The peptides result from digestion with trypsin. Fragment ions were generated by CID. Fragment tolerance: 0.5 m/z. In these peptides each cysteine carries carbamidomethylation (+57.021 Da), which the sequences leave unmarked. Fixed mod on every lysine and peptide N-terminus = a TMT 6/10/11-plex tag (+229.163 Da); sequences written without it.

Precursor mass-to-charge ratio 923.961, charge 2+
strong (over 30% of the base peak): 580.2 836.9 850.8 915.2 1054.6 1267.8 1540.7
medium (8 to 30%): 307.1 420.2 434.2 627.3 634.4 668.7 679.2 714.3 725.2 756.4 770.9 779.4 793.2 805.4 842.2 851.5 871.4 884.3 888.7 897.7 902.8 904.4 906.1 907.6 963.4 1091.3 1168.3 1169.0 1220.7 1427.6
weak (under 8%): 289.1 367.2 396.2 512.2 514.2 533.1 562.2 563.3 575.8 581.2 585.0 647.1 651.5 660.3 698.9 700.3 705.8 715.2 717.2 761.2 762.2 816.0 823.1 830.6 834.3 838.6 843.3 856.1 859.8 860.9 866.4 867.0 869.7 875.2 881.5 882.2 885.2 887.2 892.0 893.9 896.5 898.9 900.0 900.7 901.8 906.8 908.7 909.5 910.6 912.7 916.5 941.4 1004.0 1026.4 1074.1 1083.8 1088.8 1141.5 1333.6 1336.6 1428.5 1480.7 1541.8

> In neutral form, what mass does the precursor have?
A neutral mass of 1845.907 Da follows from (m/z − 1.00728) × 2.

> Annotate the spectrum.
289.1 [y2-H2O], 307.1 [y2], 367.2 [b1], 420.2 [y3], 514.2 [b2], 562.2 [y4-H2O], 580.2 [y4], 581.2 [y4 isotope], 627.3 [b3], 634.4 [b9 2+], 679.2 [y5], 714.3 [b10 2+], 756.4 [b4], 770.9 [b11 2+], 793.2 [y6], 850.8 [b12 2+], 866.4 [b5-H2O], 884.3 [b5], 885.2 [b5 isotope], 915.2 [precursor-H2O 2+], 941.4 [b6], 963.4 [y8], 1054.6 [b7], 1091.3 [y9], 1220.7 [y10], 1267.8 [b9], 1333.6 [y11], 1427.6 [b10], 1428.5 [b10 isotope], 1480.7 [y12], 1540.7 [b11], 1541.8 [b11 isotope]

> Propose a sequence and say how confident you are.
HFIEQGINVCLCQ
Probability correct: 0.99

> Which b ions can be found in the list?
b1, b2, b3, b4, b5, b6, b7, b9, b10, b11 and b12.

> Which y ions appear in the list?
y2, y3, y4, y5, y6, y8, y9, y10, y11 and y12.